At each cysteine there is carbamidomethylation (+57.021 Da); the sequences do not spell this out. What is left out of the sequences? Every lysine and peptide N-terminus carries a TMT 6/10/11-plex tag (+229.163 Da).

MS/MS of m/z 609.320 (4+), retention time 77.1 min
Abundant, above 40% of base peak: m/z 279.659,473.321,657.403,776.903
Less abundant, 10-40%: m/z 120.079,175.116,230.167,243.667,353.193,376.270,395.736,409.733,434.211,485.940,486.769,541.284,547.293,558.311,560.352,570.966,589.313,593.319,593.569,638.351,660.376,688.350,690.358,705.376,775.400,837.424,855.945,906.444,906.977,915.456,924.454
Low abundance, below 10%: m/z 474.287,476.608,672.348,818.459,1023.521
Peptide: RGDFIPGLRVDGM(+15.99)DILCVR
Estimated confidence: almost certain, 99%
Lower-ranked matches: none
Modifications: oxidation on M13; Monoisotopic mass: 2433.2824 Da; Explained intensity: 51%; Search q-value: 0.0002; From protein: Pyruvate dehydrogenase E1 component subunit alpha, somatic form, mitochondrial (Pdha1, P35486); Protein positions: 245-263; Protein's organism: Mus musculus; Order taken from the database: R1-D3, P6-G7, L8-D11, G12-M13, C17-V18
Explained peaks: 120.08 = imm F, 175.12 = y1, 230.17 = intact tag, 279.66 = b3^2, 353.19 = b4^2, 409.73 = b5^2, 434.21 = y3, 485.94 = b11^3, 486.77 = b7^2, 541.28 = b3-NH3, 547.29 = y4, 558.31 = b3, 593.32 = prec-CH4SO^4, 593.57 = prec-CH4SO^4 M+1, 638.35 = PGLRVD internal, 660.38 = y5, 688.35 = b4-NH3, 705.38 = b4, 775.40 = y6, 818.46 = b5, 915.46 = y8-CH4SO

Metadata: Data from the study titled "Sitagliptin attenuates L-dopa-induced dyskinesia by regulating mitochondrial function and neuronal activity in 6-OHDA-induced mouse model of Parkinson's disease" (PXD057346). Species of origin: Mus musculus. Sample details: run type: fraction series; material: striatum; mixed conditions: vehicle + L-dopa and sitagliptin + L-dopa; fraction: fraction 11. Cleaved with trypsin. The spectra come from Orbitrap Exploris 240, and fragmentation was by HCD.